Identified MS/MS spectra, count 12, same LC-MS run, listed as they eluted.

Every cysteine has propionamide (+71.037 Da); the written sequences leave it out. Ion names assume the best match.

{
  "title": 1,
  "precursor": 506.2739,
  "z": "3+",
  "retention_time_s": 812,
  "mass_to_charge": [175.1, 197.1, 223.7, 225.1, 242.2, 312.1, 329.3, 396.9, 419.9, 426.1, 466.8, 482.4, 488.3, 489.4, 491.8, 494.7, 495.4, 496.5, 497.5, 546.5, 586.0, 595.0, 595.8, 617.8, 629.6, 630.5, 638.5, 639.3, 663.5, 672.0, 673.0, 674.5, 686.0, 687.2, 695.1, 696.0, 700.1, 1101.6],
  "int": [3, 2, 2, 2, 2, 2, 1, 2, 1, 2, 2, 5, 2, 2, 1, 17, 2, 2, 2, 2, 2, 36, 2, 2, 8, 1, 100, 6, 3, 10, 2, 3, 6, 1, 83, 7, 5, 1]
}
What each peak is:
175.1	y1 +R
223.7	y3^2 +RD
674.5	y5 +VE
482.4	y8^2 +TST
546.5	y10^2 +AG
595.0	y11^2 +P
396.9	y11^3
638.5	y12^2 +S
695.1	y13^2 +L
672.0	b13^2
629.6	y12-H2O^2
686.0	y13-H2O^2
Candidate peptides: {"KLSPAGTSTVERDR": "confident, 99%"}

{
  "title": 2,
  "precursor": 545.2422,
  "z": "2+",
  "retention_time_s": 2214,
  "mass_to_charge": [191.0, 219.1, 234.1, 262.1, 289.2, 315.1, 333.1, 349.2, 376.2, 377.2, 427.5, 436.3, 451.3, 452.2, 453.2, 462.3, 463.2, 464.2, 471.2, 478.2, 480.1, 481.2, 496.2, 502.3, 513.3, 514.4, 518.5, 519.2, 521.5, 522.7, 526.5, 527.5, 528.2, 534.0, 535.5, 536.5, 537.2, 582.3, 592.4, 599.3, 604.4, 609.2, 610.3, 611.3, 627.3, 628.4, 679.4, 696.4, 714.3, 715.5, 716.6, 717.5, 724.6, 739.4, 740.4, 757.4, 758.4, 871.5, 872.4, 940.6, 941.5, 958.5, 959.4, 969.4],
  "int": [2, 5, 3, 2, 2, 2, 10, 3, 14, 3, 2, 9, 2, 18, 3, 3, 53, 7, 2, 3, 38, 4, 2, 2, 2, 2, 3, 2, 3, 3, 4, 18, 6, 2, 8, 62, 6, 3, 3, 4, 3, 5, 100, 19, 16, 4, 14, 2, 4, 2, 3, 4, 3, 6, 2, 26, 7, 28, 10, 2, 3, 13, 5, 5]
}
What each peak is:
289.2	y2 +NR
376.2	y3 +S
463.2	y4 +S
610.3	y5 +F
757.4	y6 +F
871.5	y7 +N
436.3	y7^2
958.5	y8 +S
219.1	b2 +MS
333.1	b3 +N
627.3	b5 +FF
714.3	b6 +S
592.4	y5-H2O
739.4	y6-H2O
941.5	y8-NH3
315.1	b3-H2O
609.2	b5-H2O
191.0	a2
452.2	a4
599.3	a5
480.1	b4 or y8^2
536.5	parent-H2O^2
377.2	y3 M+1
464.2	y4 M+1
611.3	y5 M+1
628.4	b5 M+1
715.5	b6 M+1
758.4	y6 M+1
872.4	y7 M+1
959.4	y8 M+1
Candidate peptides: {"MSNFFSSNR": "confident, 99%"}

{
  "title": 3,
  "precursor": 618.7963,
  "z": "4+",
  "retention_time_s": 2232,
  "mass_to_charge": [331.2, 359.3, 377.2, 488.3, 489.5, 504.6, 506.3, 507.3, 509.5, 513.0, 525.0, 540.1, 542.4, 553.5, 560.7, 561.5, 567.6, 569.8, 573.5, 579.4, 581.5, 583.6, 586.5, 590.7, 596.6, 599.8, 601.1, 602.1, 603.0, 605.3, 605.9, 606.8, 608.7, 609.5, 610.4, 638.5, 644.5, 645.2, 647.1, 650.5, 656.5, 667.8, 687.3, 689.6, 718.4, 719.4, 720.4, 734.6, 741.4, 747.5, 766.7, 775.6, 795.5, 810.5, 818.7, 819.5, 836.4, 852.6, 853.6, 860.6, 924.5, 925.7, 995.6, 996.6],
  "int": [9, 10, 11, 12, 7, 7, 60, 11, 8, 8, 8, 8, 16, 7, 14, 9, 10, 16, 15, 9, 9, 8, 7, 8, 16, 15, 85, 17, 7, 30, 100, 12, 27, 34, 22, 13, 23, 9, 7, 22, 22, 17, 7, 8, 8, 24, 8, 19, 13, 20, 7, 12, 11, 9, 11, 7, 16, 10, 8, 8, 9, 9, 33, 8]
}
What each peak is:
377.2	y3 +TTR
506.3	y4 +E
605.3	y5 +V
719.4	y6 +N
525.0	y9^2 +SNQ
667.8	y12^2 +TAN
718.4	y13^2 +T
775.6	y14^2 +N
836.4	b8
569.8	b11^2 +SNT
359.3	y3-H2O
488.3	b5-NH3 or y4-H2O
507.3	y4 M+1
720.4	y6 M+1
Candidate peptides: {"NTTTSAFLSNTTANSNQNVETTR": "fairly confident, 90%"}

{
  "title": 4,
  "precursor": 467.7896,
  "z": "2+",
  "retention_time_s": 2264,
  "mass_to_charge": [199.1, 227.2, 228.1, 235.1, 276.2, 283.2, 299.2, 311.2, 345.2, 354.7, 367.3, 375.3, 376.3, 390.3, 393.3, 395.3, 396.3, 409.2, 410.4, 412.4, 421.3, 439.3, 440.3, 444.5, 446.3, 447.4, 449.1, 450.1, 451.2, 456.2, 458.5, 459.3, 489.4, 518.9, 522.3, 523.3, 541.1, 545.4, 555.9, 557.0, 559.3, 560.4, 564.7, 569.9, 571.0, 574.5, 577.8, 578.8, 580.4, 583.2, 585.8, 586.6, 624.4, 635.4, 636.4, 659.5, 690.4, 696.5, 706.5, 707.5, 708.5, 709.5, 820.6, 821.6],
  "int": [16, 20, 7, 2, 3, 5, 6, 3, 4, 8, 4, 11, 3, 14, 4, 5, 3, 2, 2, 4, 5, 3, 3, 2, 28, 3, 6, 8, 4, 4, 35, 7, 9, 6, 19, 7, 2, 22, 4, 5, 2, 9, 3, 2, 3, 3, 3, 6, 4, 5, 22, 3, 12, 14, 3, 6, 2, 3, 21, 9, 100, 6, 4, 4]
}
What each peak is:
276.2	y2 +TR
375.3	y3 +V
446.3	y4 +A
545.4	y5 +V
708.5	y6 +Y
821.6	y7 +L
227.2	b2 +LL
390.3	b3 +Y
489.4	b4 +V
560.4	b5 +A
659.5	b6 +V
690.4	y6-H2O
199.1	a2
458.5	parent-H2O^2
376.3	y3 M+1
447.4	y4 M+1
709.5	y6 M+1
Candidate peptides: {"LLYVAVTR": "confident, 99%"}

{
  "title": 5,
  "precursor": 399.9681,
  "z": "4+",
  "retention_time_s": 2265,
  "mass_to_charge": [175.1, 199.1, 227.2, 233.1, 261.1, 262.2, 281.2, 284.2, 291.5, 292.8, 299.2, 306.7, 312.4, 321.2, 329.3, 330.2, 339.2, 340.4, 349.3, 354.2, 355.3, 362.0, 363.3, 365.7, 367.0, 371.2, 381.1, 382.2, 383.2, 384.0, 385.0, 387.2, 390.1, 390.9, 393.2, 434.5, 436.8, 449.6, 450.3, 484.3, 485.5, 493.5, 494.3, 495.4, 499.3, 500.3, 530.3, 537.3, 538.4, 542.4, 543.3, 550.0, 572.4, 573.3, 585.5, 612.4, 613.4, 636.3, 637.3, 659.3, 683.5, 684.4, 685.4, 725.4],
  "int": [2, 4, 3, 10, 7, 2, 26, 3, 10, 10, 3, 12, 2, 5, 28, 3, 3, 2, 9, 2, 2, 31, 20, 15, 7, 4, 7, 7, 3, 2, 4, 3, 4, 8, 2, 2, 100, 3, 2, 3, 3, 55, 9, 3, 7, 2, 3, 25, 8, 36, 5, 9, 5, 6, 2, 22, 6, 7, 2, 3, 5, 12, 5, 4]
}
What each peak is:
175.1	y1 +R
530.3	y4 +MSH
659.3	y5 +E
365.7	y6^2 +A
436.8	y8^2 +AA
291.5	y8^3
493.5	y9^2 +I
550.0	y10^2 +L
585.5	y11^2 +A
499.3	b5
612.4	b6 +L
306.7	b6^2
725.4	b7 +I
363.3	b7^2
339.2	b3-H2O
329.3	a3 or y9^3
500.3	b5 M+1
613.4	b6 M+1
Candidate peptides: {"IKDAALIAAAEMSHR": "confident, 99%"}

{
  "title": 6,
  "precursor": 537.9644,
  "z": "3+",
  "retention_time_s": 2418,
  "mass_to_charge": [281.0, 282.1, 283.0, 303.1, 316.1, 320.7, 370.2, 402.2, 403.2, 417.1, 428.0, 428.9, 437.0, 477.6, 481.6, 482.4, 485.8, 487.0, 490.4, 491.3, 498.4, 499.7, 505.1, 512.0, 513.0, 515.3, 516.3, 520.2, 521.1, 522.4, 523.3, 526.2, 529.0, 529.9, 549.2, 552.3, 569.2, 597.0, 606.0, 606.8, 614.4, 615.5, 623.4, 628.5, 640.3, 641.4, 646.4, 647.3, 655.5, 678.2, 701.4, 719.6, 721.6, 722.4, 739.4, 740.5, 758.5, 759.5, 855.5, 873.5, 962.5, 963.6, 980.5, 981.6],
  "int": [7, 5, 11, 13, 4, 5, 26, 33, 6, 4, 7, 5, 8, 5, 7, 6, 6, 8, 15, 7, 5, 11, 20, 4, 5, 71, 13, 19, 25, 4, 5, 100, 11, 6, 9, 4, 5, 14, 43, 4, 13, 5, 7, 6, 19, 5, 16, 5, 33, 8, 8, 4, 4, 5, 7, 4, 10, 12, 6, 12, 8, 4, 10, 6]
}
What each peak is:
303.1	y2 +QR
402.2	y3 +V
515.3	y4 +I
614.4	y5 +V
701.4	y6 +S
758.5	y7 +G
873.5	y8 +D
487.0	y9^2 +V
522.4	y10^2 +A
640.3	b7
739.4	b8 +V
370.2	b8^2
499.7	b11^2 +DGS
606.0	b13^2 +VI
655.5	b14^2 +V
722.4	b8-NH3
980.5	b11-H2O
597.0	b13-H2O^2
646.4	b14-H2O^2
403.2	y3 M+1
516.3	y4 M+1
615.5	y5 M+1
981.6	b11-H2O M+1
Candidate peptides: {"QLAANAAVDGSVIVQR": "confident, 99%"}

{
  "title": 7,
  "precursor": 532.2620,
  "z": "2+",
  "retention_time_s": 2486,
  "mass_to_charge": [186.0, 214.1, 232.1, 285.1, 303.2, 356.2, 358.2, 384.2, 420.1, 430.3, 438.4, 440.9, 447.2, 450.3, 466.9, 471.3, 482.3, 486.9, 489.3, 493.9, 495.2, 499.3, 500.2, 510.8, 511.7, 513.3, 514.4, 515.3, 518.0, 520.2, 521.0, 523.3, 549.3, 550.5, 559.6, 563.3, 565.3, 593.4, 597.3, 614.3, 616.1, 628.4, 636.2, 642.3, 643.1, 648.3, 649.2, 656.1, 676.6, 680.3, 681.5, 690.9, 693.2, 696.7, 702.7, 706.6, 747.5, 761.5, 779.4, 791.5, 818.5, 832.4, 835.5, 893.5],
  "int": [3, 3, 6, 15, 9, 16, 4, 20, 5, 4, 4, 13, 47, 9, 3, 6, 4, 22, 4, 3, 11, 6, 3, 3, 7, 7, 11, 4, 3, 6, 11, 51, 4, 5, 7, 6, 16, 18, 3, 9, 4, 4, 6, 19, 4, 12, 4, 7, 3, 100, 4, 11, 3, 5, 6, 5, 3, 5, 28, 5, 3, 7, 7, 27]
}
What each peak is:
232.1	y2 +GR
303.2	y3 +A
450.3	y4 +F
565.3	y5 +D
680.3	y6 +D
779.4	y7 +V
893.5	y8 +N
447.2	y8^2
285.1	b3 +GLN
384.2	b4 +V
499.3	b5 +D
614.3	b6 +D
832.4	b8 +FA
214.1	y2-H2O
482.3	b5-NH3
597.3	b6-NH3
356.2	a4
471.3	a5
523.3	parent-H2O^2
681.5	y6 M+1
Candidate peptides: {"GLNVDDFAGR": "confident, 99%"}

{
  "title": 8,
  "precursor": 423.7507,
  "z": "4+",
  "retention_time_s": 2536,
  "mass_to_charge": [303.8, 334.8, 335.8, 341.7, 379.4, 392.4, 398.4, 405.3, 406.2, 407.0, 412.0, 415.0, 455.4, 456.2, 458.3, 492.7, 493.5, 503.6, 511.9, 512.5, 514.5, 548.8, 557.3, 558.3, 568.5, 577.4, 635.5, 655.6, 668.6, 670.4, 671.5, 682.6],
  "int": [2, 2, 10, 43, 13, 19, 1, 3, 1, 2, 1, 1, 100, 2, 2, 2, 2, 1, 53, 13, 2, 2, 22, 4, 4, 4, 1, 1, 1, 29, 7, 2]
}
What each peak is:
455.4	y9^2
511.9	y10^2 +L
379.4	y11^3 +L
557.3	b5
670.4	b6 +L
335.8	b6^2
392.4	b7^2 +L
341.7	y10^3 or y6^2
558.3	b5 M+1
671.5	b6 M+1
Candidate peptides: {"KVDDVLLGGIPAPNRK": "fairly confident, 90%"}

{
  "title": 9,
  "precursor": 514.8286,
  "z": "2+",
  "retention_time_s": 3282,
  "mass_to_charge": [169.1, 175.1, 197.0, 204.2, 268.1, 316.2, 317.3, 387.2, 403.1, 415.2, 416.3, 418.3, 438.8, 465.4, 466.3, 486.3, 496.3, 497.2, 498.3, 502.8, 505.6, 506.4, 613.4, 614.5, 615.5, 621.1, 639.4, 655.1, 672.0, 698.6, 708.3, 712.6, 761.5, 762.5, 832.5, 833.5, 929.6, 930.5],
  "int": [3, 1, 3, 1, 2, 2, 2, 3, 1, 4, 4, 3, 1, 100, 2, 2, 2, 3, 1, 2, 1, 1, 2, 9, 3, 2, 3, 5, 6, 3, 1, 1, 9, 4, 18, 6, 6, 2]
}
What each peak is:
204.2	y2 +GK
317.3	y3 +L
416.3	y4 +V
614.5	y6 +VV
761.5	y7 +F
832.5	y8 +A
929.6	y9 +P
465.4	y9^2
197.0	b2 +VP
415.2	b4 +AF
613.4	b6 +VV
496.3	b5-H2O
169.1	a2
387.2	a4
615.5	y6 M+1
762.5	y7 M+1
833.5	y8 M+1
930.5	y9 M+1
Candidate peptides: {"VPAFVVVLGK": "confident, 99%"}

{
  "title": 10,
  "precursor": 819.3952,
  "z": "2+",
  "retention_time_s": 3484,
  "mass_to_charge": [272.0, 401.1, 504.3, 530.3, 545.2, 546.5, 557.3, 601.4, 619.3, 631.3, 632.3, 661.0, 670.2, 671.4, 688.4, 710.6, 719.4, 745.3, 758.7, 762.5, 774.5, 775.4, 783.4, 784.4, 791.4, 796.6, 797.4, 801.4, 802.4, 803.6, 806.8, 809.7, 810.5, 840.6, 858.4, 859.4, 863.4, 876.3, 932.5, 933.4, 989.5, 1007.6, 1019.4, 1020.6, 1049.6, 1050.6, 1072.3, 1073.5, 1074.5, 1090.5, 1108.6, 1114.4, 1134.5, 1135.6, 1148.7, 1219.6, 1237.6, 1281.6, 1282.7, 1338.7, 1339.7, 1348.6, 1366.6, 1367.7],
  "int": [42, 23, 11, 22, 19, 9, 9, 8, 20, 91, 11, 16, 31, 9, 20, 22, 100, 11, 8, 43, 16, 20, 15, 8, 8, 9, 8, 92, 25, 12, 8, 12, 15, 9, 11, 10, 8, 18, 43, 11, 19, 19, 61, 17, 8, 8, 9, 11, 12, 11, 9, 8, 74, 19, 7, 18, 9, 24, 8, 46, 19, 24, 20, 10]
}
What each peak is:
272.0	y2 +PR
530.3	y4 +EE
631.3	y5 +T
762.5	y6 +M
932.5	y8 +LG
1019.4	y9 +S
1134.5	y10 +D
1281.6	y11 +F
1338.7	y12 +G
670.2	y12^2
719.4	y13^2 +V
504.3	b5
619.3	b6 +D
876.3	b9 +SLG
1007.6	b10 +M
1108.6	b11 +T
1237.6	b12 +E
1366.6	b13 +E
745.3	y6-NH3
601.4	b6-H2O
688.4	b7-H2O
801.4	b8-H2O
858.4	b9-H2O
989.5	b10-H2O
1090.5	b11-H2O
1219.6	b12-H2O
1348.6	b13-H2O
791.4	a8
810.5	parent-H2O^2
632.3	y5 M+1
933.4	y8 M+1
1020.6	y9 M+1
1135.6	y10 M+1
1282.7	y11 M+1
1339.7	y12 M+1
1367.7	b13 M+1
Candidate peptides: {"LSVGFDSLGMTEEPR": "confident, 98%"}

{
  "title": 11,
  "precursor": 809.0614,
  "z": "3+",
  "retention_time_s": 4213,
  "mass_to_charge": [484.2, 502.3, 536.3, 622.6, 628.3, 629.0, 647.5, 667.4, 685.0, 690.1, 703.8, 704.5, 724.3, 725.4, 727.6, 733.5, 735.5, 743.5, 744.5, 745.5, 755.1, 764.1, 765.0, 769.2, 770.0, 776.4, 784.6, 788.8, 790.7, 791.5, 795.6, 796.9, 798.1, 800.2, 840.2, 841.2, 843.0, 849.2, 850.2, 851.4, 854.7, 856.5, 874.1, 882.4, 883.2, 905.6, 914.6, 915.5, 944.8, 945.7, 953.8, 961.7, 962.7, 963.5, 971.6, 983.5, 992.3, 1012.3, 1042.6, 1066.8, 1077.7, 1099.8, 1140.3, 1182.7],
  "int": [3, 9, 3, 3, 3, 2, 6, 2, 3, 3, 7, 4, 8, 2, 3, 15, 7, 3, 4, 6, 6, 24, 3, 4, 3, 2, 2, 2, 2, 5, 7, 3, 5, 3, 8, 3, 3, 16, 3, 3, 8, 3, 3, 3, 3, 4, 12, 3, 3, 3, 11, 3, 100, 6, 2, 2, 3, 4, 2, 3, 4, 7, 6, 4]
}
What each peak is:
536.3	y4
667.4	y5 +M
724.3	y6 +G
795.6	y7 +A
983.5	y9 +TS
764.1	y14^2
962.7	y18^2
502.3	b5
1182.7	b12
953.8	y18-H2O^2
725.4	y6 M+1
Candidate peptides: {"SDSLVPANDPSVLFTSAGMNQFK": "confident, 99%"}

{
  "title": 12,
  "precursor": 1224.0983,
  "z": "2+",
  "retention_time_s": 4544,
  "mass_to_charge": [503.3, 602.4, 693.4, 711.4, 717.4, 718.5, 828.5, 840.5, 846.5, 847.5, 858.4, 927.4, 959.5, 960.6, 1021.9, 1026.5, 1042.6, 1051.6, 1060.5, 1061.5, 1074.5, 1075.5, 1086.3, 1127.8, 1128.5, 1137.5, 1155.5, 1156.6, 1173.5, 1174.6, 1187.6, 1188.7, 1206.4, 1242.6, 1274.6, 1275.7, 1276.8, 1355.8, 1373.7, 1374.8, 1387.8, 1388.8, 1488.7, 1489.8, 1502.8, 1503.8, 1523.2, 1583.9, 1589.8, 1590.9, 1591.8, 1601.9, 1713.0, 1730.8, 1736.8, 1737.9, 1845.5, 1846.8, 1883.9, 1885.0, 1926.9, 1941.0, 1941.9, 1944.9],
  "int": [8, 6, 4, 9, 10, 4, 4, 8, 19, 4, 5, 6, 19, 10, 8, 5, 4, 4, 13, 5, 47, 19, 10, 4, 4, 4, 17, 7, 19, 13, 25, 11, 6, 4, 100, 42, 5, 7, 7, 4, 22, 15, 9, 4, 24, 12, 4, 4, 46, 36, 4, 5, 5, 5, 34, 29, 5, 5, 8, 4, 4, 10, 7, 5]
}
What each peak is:
503.3	y5
602.4	y6 +V
717.4	y7 +D
846.5	y8 +E
959.5	y9 +L
1074.5	y10 +D
1187.6	y11 +L
1274.6	y12 +S
1387.8	y13 +I
1502.8	y14 +D
1589.8	y15 +S
1736.8	y16 +F
1883.9	y17 +F
1941.0	y18 +G
1021.9	y19^2 +T
1086.3	y20^2 +E
711.4	b6
858.4	b7 +F
1060.5	b9 +SD
1173.5	b10 +I
1373.7	b12 +SL
1488.7	b13 +D
1601.9	b14 +L
1730.8	b15 +E
1944.9	b17 +DV
828.5	y8-H2O
693.4	b6-H2O
840.5	b7-H2O
927.4	b8-H2O
1042.6	b9-H2O
1155.5	b10-H2O
1242.6	b11-H2O
1355.8	b12-H2O
1583.9	b14-H2O
1926.9	b17-H2O
718.5	y7 M+1
847.5	y8 M+1
960.6	y9 M+1
1061.5	b9 M+1
1075.5	y10 M+1
1174.6	b10 M+1
1188.7	y11 M+1
1275.7	y12 M+1
1374.8	b12 M+1
1388.8	y13 M+1
1489.8	b13 M+1
1503.8	y14 M+1
1590.9	y15 M+1
1737.9	y16 M+1
1885.0	y17 M+1
1941.9	y18 M+1
Candidate peptides: {"LYETGFFSDISLDLEDVEGGLK": "confident, 99%"}

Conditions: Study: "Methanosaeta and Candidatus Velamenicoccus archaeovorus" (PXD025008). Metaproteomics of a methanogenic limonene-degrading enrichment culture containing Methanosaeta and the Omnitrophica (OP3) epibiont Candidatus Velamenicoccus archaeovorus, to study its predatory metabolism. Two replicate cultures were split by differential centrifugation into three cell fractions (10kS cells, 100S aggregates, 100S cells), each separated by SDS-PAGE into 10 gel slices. Sample conditions: run type: fraction series; organism: Methanosaeta and Candidatus Velamenicoccus archaeovorus (enrichment culture); material: cells; medium: methanogenic medium with limonene as carbon source; extract: 10 000 S pellet (10kS cells); fraction: gel slice 04. Protease for the digest: trypsin. Mass spectrometer LTQ Orbitrap Velos, fragmentation CID. The fragment scans are low resolution (about ±0.5 m/z).